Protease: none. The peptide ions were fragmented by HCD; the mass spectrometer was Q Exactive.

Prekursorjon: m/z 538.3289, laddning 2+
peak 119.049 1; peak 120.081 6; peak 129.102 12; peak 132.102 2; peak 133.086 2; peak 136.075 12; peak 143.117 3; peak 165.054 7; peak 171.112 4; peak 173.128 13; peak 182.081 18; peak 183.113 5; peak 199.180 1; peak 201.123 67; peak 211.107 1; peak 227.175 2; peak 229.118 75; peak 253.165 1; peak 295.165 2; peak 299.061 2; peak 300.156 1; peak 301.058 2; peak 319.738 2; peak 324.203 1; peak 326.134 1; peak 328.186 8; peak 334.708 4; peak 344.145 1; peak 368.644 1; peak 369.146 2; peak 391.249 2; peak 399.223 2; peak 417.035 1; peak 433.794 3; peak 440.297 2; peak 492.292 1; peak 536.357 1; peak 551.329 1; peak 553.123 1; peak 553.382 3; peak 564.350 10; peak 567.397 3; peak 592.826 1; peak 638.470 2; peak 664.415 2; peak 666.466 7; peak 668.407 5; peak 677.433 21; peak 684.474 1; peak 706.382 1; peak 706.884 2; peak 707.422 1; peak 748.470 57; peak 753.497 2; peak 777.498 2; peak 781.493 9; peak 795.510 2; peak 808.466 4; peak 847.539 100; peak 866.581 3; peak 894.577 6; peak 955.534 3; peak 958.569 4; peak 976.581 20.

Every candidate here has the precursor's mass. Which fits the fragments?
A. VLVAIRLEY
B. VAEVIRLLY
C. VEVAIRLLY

Choose C, VEVAIRLLY. Counting the matched b and y ions gives 3 for A, 13 for B and 15 for C.

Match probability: 99%
Assignments:
182.081 y1 +Y
295.165 y2 +L
564.350 y4 +RL
677.433 y5 +I
748.470 y6 +A
847.539 y7 +V
976.581 y8 +E
229.118 b2 +VE
328.186 b3 +V
399.223 b4 +A
668.407 b6 +IR
334.708 b6²⁺
781.493 b7 +L
391.249 b7²⁺
894.577 b8 +L
958.569 y8-H2O
211.107 b2-H2O
201.123 a2
753.497 a7
866.581 a8
143.117 internal VA-CO
171.112 internal VA
199.180 internal LL-CO
227.175 internal LL
300.156 internal EVA
440.297 internal VAIR
136.075 immonium Y